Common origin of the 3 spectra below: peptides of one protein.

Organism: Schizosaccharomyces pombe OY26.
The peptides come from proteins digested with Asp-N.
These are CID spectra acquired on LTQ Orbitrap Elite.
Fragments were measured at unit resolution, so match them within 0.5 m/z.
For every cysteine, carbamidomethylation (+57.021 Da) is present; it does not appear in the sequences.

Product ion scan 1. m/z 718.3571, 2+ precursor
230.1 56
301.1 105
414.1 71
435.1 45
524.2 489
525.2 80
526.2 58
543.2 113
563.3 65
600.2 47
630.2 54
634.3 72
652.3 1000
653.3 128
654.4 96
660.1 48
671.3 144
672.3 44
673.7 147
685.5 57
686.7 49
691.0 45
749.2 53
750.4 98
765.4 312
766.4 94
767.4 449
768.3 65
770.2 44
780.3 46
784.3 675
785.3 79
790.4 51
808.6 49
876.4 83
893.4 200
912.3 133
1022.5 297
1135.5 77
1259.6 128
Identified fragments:
y6: 652.3
b7: 784.3
y5: 524.2
b7-NH3: 767.4
y7: 765.4
y9: 1022.5
y8: 893.4
b12++: 673.7
b6: 671.3
b8: 912.3
y6 M+1: 653.3
b11: 1259.6
b5: 543.2
b3: 301.1
y8-NH3: 876.4
b7 M+1: 785.3
y10: 1135.5
y6-H2O: 634.3
b4: 414.1
b7-NH3 M+1: 768.3
b2: 230.1
b11++: 630.2
b6 M+1: 672.3
Peptide call: DNALEQIKPSYSA
Conf.: secure

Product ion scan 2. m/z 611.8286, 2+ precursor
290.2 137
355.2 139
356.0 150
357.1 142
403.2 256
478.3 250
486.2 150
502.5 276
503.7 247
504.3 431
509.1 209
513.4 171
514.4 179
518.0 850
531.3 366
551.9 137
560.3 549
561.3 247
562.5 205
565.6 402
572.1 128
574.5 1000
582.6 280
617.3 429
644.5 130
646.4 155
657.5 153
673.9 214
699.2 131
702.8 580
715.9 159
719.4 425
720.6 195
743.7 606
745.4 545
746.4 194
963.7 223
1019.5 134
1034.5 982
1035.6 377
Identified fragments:
b10++: 574.5
b9: 1034.5
b9++: 518.0
b6: 745.4
b4: 504.3
b5: 617.3
y7: 719.4
b9 M+1: 1035.6
y5: 478.3
b8: 963.7
b6 M+1: 746.4
b4-H2O: 486.2
Peptide call: DKFLIQSMAIG
Conf.: secure

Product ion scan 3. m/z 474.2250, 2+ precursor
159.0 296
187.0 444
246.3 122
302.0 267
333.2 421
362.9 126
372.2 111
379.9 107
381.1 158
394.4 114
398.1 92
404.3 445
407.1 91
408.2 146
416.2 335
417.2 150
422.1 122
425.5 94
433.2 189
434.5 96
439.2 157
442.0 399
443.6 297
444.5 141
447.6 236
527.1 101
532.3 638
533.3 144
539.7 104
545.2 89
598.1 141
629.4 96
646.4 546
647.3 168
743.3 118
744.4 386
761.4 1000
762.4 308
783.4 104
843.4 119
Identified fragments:
y8: 761.4
y6: 532.3
y7: 646.4
y4: 404.3
b2: 187.0
y3: 333.2
y8-NH3: 744.4
b4: 416.2
y8 M+1: 762.4
a2: 159.0
b3: 302.0
y7 M+1: 647.3
y6 M+1: 533.3
y2: 246.3
b9-H2O: 783.4
b6-NH3: 527.1
y7-NH3: 629.4
b4-H2O: 398.1
Peptide call: DADNGAASVK
Conf.: secure

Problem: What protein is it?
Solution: Vesicle-associated membrane protein-associated protein scs2 (scs2, O60119).

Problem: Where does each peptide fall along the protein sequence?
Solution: DKFLIQSMAIG (81-91), DADNGAASVK (217-226), DNALEQIKPSYSA (335-347).

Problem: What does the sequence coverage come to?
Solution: In residues: 34 of 383, or 9%.